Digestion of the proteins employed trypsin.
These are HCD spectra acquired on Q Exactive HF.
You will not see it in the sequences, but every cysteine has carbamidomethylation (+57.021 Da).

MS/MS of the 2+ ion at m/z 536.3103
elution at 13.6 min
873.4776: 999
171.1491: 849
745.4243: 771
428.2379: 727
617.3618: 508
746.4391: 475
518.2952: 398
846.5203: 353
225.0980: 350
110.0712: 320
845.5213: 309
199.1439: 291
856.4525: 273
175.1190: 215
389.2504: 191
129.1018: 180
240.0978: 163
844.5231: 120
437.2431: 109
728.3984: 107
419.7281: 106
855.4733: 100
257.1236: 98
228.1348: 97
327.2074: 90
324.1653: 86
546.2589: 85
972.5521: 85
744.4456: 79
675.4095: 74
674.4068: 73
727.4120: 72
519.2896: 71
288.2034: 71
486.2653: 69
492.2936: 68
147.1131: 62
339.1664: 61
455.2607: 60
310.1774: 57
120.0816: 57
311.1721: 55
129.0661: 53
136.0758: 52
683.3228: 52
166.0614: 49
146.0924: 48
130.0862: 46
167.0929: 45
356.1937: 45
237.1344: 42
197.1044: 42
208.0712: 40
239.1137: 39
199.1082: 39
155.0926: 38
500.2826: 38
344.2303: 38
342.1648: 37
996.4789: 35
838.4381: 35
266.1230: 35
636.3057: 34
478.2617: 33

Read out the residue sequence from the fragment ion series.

Precursor m/z = 536.3103, charge = 2+, neutral mass = 1070.606 Da.

y ladder (C-terminus first), start = water + proton (19.018):
y1 175.1190: +156.1012 = R
y2 288.2034: +113.0844 = L/I
y3 389.2504: +101.0470 = T
y4 518.2952: +129.0448 = E
y5 617.3618: +99.0666 = V
y6 745.4243: +128.0625 = Q
y7 873.4776: +128.0533 = Q
y8 972.5521: +99.0745 = V
Difference between MH+ and the last y ion: 99.06 = V

The b-ion series, read from the N-terminus, with a start of 1.007 (one proton):
b2 199.1439: +198.1366 = perhaps V + V
b4 455.2607: +256.1168 = perhaps Q + Q

Sequence matched: VVQQVETLR (theoretical mass 1070.608 Da). Telling L from I takes more than these masses.

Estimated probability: 99%
Marked peaks: {"a_2": 171.1491, "y_1": 175.1190, "b_2": 199.1439, "int(VQ)": 228.1348, "int(QQ)": 257.1236, "y_2": 288.2034, "b_3-NH3": 310.1774, "int(VQQ)": 356.1937, "y_3": 389.2504, "y_7-H2O(2+)": 428.2379, "y_7(2+)": 437.2431, "b_4": 455.2607, "y_8-NH3(2+)": 478.2617, "y_4-H2O": 500.2826, "y_4": 518.2952, "y_5": 617.3618, "y_6-H2O": 727.4120, "y_6-NH3": 728.3984, "y_6": 745.4243, "y_7-H2O": 855.4733, "y_7-NH3": 856.4525, "y_7": 873.4776, "y_8": 972.5521}